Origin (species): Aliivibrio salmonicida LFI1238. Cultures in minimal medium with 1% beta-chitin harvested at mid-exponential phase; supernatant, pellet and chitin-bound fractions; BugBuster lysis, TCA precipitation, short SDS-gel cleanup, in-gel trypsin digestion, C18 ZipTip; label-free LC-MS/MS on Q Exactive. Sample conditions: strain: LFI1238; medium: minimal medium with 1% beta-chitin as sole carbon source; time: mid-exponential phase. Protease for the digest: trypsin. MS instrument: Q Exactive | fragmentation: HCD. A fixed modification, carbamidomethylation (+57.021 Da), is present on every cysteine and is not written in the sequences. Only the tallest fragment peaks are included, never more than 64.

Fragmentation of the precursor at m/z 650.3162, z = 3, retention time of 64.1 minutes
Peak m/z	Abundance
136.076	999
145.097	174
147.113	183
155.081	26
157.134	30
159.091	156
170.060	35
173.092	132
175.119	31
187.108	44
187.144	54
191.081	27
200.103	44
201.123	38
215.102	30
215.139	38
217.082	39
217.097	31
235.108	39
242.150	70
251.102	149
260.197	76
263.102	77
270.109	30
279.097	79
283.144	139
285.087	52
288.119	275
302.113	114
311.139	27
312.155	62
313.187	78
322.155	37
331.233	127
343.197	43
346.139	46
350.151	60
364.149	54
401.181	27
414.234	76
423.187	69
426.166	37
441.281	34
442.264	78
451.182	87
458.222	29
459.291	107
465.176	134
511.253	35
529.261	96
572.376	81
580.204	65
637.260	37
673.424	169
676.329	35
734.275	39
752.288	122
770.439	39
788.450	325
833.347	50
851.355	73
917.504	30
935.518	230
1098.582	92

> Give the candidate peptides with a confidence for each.
* TADYWDVYFDTLQAIK	confident, 99%

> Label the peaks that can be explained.
136.08 imm. Y
145.10 a2
147.11 y1
155.08 b2-H2O
159.09 imm. W
173.09 b2
187.11 int. DV-CO
187.14 int. TL-CO
200.10 int. QA
215.10 int. DV
215.14 int. TL
217.08 int. DT
235.11 int. FD-CO
242.15 int. LQ
251.10 int. DY-CO
260.20 y2
263.10 int. FD
270.11 b3-H2O
279.10 int. DY
283.14 int. YF-CO
288.12 b3
302.11 int. WD
311.14 int. YF
313.19 int. LQA
322.16 int. YW-CO
331.23 y3
343.20 int. TLQ
346.14 int. FDT-H2O
350.15 int. YW
364.15 int. FDT
401.18 int. WDV
414.23 int. TLQA
423.19 a4
426.17 int. YFD
441.28 y4-H2O
442.26 y4-NH3
451.18 b4
458.22 int. DTLQ
459.29 y4
465.18 int. DYW
572.38 y5
580.20 int. DYWD
637.26 b5
673.42 y6
734.28 b6-H2O
752.29 b6
770.44 y7-H2O
788.45 y7
833.35 b7-H2O
851.36 b7
917.50 y8-H2O
935.52 y8
1098.58 y9

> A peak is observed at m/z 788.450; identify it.
The peak at m/z 788.450 is assigned to y7, which represents the last 7 residues (DTLQAIK), charge 1+.